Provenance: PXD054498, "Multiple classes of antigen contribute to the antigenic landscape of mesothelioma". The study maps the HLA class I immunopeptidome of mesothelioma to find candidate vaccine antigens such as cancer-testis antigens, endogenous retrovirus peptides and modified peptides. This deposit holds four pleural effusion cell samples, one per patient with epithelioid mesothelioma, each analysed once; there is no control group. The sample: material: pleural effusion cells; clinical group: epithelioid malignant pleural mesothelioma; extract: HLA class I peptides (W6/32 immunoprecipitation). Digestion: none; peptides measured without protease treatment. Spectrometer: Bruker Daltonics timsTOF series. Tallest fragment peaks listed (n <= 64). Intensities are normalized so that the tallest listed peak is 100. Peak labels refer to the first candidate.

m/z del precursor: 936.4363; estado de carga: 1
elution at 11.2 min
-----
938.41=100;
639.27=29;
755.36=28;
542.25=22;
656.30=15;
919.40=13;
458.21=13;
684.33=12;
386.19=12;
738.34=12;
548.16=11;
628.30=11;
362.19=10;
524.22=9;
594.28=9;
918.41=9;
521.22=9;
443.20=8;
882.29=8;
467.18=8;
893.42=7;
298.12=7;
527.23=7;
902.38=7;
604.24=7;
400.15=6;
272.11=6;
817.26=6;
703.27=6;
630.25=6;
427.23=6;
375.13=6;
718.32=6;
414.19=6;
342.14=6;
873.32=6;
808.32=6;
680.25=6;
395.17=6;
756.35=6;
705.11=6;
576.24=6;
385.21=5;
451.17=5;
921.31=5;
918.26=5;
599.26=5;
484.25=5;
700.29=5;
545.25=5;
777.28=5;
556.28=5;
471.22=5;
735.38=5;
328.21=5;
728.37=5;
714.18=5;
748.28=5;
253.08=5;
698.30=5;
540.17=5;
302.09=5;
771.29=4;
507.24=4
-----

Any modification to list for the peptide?
No, there is none to report.

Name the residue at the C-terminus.
Tyrosine, written Y.

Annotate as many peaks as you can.
395.17 y3 +NVY | 594.28 y5 +AQ | 272.11 b3 +AEA | 414.19 b5 +AA | 542.25 b6 +Q | 656.30 b7 +N | 755.36 b8 +V | 524.22 b6-H2O | 639.27 b7-NH3 | 738.34 b8-NH3 | 386.19 a5 | 628.30 a7 | 918.41 precursor-H2O | 919.40 precursor-NH3 | 756.35 b8 isotope

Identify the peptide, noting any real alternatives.
* AEAAAQNVY	99%

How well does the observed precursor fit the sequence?
Since the calculated m/z is 936.4421, the error works out to -6.2 ppm.